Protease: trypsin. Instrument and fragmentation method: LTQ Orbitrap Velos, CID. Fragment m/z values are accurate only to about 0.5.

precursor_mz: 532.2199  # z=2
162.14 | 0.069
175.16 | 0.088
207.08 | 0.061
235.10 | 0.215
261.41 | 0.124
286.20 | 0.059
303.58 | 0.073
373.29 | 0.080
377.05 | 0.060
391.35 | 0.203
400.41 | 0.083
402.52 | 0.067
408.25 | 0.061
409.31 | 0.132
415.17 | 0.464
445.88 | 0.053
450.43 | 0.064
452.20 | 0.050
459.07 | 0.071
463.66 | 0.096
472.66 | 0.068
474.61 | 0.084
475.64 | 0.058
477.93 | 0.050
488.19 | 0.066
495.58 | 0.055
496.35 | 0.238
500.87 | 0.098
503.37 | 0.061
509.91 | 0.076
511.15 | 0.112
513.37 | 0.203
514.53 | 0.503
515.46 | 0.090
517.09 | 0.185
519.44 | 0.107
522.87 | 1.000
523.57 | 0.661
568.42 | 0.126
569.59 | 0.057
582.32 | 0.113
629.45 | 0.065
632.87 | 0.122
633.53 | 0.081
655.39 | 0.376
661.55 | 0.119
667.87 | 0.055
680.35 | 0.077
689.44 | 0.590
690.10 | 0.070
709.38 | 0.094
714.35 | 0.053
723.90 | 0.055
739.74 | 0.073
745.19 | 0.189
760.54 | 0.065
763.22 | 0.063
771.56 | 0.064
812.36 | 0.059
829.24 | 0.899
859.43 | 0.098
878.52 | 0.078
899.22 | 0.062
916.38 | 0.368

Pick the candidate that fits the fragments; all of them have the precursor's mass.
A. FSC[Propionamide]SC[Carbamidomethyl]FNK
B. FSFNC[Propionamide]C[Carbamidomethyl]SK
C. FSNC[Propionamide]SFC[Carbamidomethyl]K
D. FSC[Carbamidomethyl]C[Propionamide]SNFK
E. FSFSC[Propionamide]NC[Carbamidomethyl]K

It is A, FSC[Propionamide]SC[Carbamidomethyl]FNK. Matched b and y ion counts: 11 for A, 7 for B, 6 for C, 8 for D and 5 for E.

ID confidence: strong
Marked peaks:
precursor-H2O++: 522.87
y6+: 829.24
y6++: 415.17
y5+: 655.39
y7+: 916.38
b4+: 496.35
b2+: 235.10
b3-H2O+ or y3-NH3+: 391.35
b3+: 409.31
y4+: 568.42
y2+: 261.41
y3+: 408.25
y6-NH3+: 812.36
y4+ isotope: 569.59